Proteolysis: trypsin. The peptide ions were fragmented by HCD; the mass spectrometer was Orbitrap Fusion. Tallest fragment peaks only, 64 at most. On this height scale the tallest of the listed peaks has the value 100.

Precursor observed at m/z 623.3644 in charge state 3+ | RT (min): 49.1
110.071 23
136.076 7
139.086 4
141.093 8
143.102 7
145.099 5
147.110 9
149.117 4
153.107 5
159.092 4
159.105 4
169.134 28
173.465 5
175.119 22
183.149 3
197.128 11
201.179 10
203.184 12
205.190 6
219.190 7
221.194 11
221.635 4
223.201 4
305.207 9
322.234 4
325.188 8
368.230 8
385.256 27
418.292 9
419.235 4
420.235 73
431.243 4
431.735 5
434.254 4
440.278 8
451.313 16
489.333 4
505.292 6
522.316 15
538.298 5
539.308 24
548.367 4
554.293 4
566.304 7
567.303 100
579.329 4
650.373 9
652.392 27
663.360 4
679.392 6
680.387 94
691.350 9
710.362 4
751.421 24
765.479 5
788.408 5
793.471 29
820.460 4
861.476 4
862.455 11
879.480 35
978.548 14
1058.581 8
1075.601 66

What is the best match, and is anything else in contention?
[iTRAQ8plex]-DFLIPVQTQHPIR, probability 0.90

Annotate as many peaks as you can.
175.119 → y1+
385.256 → y3+
522.316 → y4+
650.373 → y5+
751.421 → y6+
879.480 → y7+
978.548 → y8+
1075.601 → y9+
567.303 → b2+
680.387 → b3+
793.471 → b4+
368.230 → y3-NH3+
505.292 → y4-NH3+
861.476 → y7-H2O+
862.455 → y7-NH3+
431.243 → y7-H2O++
431.735 → y7-NH3++
1058.581 → y9-NH3+
539.308 → a2+
652.392 → a3+
765.479 → a4+
169.134 → internal PV-CO
197.128 → internal PV
325.188 → internal PVQ
554.293 → internal PVQTQ
691.350 → internal PVQTQH
110.071 → Imm-H

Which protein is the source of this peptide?
Glucose-6-phosphate isomerase (GPI, P08059), residues 405 to 417 (other genes whose proteins hold it: 1).

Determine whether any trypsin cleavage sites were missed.
Zero.